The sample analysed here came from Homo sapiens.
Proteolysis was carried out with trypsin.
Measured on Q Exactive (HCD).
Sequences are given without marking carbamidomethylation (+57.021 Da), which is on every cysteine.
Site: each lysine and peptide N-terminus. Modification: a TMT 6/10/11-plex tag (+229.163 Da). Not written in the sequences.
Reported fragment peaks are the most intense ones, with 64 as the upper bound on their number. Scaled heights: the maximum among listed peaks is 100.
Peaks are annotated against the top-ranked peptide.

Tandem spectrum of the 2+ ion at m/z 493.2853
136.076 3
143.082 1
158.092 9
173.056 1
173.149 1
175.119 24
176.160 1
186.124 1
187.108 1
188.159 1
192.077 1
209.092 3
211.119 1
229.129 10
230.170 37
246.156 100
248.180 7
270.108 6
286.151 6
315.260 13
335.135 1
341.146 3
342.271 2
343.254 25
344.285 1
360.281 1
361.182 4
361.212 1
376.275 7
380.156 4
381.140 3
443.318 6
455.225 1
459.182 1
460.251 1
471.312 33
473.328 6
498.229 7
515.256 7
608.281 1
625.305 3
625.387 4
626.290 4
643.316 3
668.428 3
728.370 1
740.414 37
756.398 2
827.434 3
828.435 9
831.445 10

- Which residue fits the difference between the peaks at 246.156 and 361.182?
  The gap amounts to 115.026; the matching residue is aspartate (D) at residue mass 115.027.

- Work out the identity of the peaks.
  y1+ 175.119 | y2+ 246.156 | y3+ 361.182 | y5+ 515.256 | y6+ 643.316 | b1+ 343.254 | b2+ 471.312 | b4+ 625.387 | b5+ 740.414 | y1-NH3+ 158.092 | y2-NH3+ 229.129 | y5-NH3+ 498.229 | y6-H2O+ 625.305 | y6-NH3+ 626.290 | a1+ 315.260 | a2+ 443.318 | internal GD 173.056 | internal PGD 270.108 | internal PGDA 341.146 | intact tag 230.170

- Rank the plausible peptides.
  IQPGDAR
ID confidence: almost certain

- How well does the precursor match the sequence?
  The calculated m/z equals 493.2850; accordingly, the error equals +0.5 ppm.

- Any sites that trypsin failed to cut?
  None were missed.

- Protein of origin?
  UDP-glucose:glycoprotein glucosyltransferase 2 (UGGT2, Q9NYU1), residues 372 to 378.

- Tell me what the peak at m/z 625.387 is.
  The peak at m/z 625.387 comes from b4+, that is, the first 4 residues (IQPG), charge 1+.